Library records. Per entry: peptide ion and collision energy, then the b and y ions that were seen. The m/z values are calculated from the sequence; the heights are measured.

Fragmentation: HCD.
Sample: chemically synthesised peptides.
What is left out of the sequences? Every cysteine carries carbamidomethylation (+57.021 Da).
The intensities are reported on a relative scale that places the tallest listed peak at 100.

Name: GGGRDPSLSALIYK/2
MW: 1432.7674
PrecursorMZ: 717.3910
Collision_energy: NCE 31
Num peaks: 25
147.113 49 y1
310.176 100 y2
328.173 5 b4
370.688 2 b8++
414.204 8 b9++
423.260 20 y3
443.200 30 b5
449.723 34 b10++
506.265 24 b11++
536.344 4 y4
553.808 2 y10++
562.807 5 b12++
607.381 2 y5
627.284 4 b7
644.338 1 b13++
660.370 1 y12++
694.413 4 y6
740.369 9 b8
827.401 7 b9
898.438 51 b10
991.582 9 y9
1011.522 66 b11
1106.609 2 y10
1124.606 49 b12
1287.669 12 b13

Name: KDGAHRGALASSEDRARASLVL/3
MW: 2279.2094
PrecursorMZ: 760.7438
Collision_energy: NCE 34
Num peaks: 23
132.102 20 y1
231.170 20 y2
244.129 6 b2
372.188 3 b4
397.207 6 b8++
443.285 100 y8++
453.749 9 b9++
489.267 11 b10++
500.799 69 y9++
509.247 6 b5
532.783 6 b11++
565.320 9 y10++
608.836 6 y11++
652.352 6 y12++
665.348 14 b6
687.870 6 y13++
729.462 11 y7
744.412 6 y14++
776.385 6 b15++
779.931 6 y15++
808.442 51 y16++
1280.634 9 b13
1395.661 9 b14

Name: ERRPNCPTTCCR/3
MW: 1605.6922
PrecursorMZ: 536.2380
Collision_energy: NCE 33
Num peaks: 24
175.119 14 y1
221.630 17 b3++
248.094 2 y3++
298.618 4 y4++
327.178 17 b5++
335.150 5 y2
397.668 25 y6++
407.193 20 b6++
442.252 5 b3
455.719 4 b7++
477.683 5 y7++
495.180 20 y3
506.243 23 b8++
556.767 26 b9++
583.231 5 y9++
596.228 42 y4
636.782 27 b10++
661.282 16 y10++
697.276 31 y5
716.798 16 b11++
794.328 100 y6
954.359 6 y7
1068.402 4 y8
1165.455 6 y9

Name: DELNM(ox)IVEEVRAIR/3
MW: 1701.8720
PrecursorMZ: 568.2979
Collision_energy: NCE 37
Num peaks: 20
175.119 40 y1
245.077 100 b2
288.203 3 y2
307.708 47 y5++
358.161 9 b3
359.240 10 y3
372.230 22 y6++
436.751 31 y7++
472.204 3 b4
486.285 91 y8++
542.827 90 y9++
614.410 5 y5
616.345 26 y10++
619.239 3 b5
673.366 41 y11++
729.909 16 y12++
743.452 3 y6
872.495 5 y7
971.563 7 y8
1084.647 2 y9

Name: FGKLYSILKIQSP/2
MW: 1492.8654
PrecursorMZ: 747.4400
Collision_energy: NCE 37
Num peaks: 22
116.071 61 y1
203.103 49 y2
205.097 10 b2
331.161 7 y3
333.192 47 b3
444.245 2 y4
446.276 100 b4
572.340 20 y5
581.348 9 y10++
582.363 6 b10++
609.340 22 b5
646.392 4 b11++
685.424 8 y6
696.372 15 b6
798.508 3 y7
809.456 23 b7
885.540 4 y8
922.540 19 b8
1048.604 3 y9
1050.635 5 b9
1163.719 5 b10
1291.777 2 b11

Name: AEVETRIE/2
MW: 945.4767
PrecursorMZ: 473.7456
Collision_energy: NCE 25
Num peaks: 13
148.060 5 y1
201.087 86 b2
261.145 8 y2
300.155 11 b3
343.677 3 b6++
373.706 22 y6++
417.246 5 y3
518.293 35 y4
647.336 65 y5
686.347 5 b6
746.404 100 y6
799.431 8 b7
875.447 3 y7

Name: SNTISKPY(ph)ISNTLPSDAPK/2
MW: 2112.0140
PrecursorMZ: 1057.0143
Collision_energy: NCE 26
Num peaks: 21
244.166 38 y2
303.130 23 b3
315.203 30 y3
416.214 19 b4
503.246 19 b5
614.314 83 y6
631.341 16 b6
727.398 13 y7
741.847 20 y13++
805.895 25 y14++
849.411 46 y15++
905.953 14 y16++
956.477 12 y17++
1029.521 14 y10
1084.507 12 b9
1386.630 6 b12
1482.688 100 y13
1499.714 31 b13
1697.815 6 y15
1798.826 12 b16
1869.863 7 b17

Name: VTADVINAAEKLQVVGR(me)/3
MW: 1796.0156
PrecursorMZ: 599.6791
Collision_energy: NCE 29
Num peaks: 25
189.135 2 y1
201.123 28 b2
246.156 5 y2
345.224 6 y3
387.187 15 b4
407.269 3 y7++
444.293 7 y4
471.790 2 y8++
486.256 5 b5
507.309 7 y9++
542.827 10 y10++
572.352 11 y5
599.340 5 b6
599.849 41 y11++
656.391 51 y12++
685.436 10 y6
705.925 22 y13++
763.438 36 y14++
798.957 100 y15++
813.531 7 y7
849.481 41 y16++
942.573 5 y8
1013.610 6 y9
1084.647 3 y10
1198.690 5 y11

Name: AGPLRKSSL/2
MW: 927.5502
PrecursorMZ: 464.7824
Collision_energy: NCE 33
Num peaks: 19
129.066 15 b2
132.102 12 y1
219.134 20 y2
226.119 6 b3
306.166 2 y3
312.203 3 b6++
355.719 16 b7++
399.235 14 b8++
400.753 100 y7++
429.264 90 y8++
434.261 7 y4
495.304 7 b5
590.362 18 y5
623.399 18 b6
703.446 22 y6
710.431 10 b7
797.463 5 b8
800.499 31 y7
857.520 16 y8

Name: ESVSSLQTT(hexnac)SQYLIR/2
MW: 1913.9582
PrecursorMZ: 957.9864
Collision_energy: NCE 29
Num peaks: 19
175.119 84 y1
217.082 39 b2
288.203 68 y2
316.150 38 b3
401.287 60 y3
403.182 30 b4
490.214 14 b5
564.350 60 y4
603.298 21 b6
692.409 44 y5
731.357 24 b7
779.441 100 y6
832.405 13 b8
1083.568 28 y7
1184.616 60 y8
1312.674 70 y9
1425.758 21 y10
1512.790 21 y11
1599.822 15 y12

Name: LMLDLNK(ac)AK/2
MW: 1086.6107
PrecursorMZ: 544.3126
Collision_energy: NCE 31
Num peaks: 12
147.113 4 y1
245.132 36 b2
358.216 2 b3
388.255 6 y3
422.250 4 y7++
473.243 3 b4
487.771 2 y8++
502.298 10 y4
615.382 22 y5
730.409 47 y6
843.493 100 y7
974.534 20 y8

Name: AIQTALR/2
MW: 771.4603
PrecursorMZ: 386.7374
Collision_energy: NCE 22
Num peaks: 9
175.119 8 y1
185.128 29 b2
288.203 4 y2
294.677 18 y5++
313.187 6 b3
351.219 6 y6++
359.240 8 y3
460.288 35 y4
588.346 100 y5

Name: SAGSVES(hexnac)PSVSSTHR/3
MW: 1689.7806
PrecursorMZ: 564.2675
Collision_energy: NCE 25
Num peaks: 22
159.076 81 b2
175.119 8 y1
216.098 23 b3
303.130 27 b4
312.178 4 y2
402.198 15 b5
413.226 2 y3
435.725 15 y8++
500.258 10 y4
531.241 10 b6
580.781 17 y9++
587.290 26 y5
645.302 27 y10++
686.358 3 y6
694.836 17 y11++
738.352 8 y12++
766.863 54 y13++
773.390 3 y7
802.382 6 y14++
870.443 100 y8
1160.554 6 y9
1289.597 2 y10

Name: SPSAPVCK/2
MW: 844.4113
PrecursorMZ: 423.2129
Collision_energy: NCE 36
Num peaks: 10
147.113 16 y1
185.092 39 b2
252.136 12 y4++
272.124 4 b3
307.143 100 y2
379.697 11 y7++
406.212 13 y3
503.265 85 y4
574.302 17 y5
661.334 45 y6